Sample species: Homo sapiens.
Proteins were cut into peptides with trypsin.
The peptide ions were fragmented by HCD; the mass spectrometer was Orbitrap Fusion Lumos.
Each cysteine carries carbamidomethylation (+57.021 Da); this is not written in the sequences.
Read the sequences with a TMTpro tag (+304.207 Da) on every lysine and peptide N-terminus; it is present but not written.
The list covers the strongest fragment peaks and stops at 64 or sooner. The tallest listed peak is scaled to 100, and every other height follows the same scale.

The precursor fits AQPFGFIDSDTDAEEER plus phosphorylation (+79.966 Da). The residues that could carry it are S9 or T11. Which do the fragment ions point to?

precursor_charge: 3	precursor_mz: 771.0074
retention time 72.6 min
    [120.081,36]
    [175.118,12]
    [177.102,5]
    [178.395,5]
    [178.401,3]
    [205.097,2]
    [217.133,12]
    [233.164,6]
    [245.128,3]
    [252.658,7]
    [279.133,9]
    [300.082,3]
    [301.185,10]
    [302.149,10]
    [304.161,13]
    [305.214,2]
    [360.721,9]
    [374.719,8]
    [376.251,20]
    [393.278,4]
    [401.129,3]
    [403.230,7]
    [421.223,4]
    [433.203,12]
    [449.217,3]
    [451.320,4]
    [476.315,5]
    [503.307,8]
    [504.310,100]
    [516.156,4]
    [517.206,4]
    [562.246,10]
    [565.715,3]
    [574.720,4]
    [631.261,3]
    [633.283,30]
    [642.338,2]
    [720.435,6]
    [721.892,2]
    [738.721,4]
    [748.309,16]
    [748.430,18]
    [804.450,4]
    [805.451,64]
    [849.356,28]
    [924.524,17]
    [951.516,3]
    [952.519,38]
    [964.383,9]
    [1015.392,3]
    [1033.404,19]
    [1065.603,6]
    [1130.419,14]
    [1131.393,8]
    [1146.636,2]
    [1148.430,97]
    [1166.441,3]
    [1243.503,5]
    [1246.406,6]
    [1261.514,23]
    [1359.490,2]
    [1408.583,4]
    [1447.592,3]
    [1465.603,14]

A modification at S9 accounts for y7 at 849.356 and y8 at 964.383, whereas one at T11 does not. Site = S9; peptide = AQPFGFIDS[+79.9663]DTDAEEER.

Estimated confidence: 99%
Fragment ions: {"175.118": "y1", "304.161": "y2", "433.203": "y3", "562.246": "y4", "633.283": "y5", "748.309": "y6", "849.356": "y7", "964.383": "y8", "1246.406": "y10", "1359.490": "y11", "376.251": "b1", "504.310": "b2", "748.430": "b4", "805.451": "b5", "952.519": "b6", "1065.603": "b7", "1033.404": "y9-H3PO4", "517.206": "y9-H3PO4^2", "1148.430": "y10-H3PO4", "574.720": "y10-H3PO4^2", "1261.514": "y11-H3PO4", "631.261": "y11-H3PO4^2", "1408.583": "y12-H3PO4", "1465.603": "y13-H3PO4", "476.315": "a2", "720.435": "a4", "924.524": "a6", "177.102": "FG-CO internal", "205.097": "FG internal", "217.133": "PF-CO internal", "245.128": "PF internal", "302.149": "PFG internal", "449.217": "PFGF internal", "120.081": "Imm-F", "305.214": "whole tag"}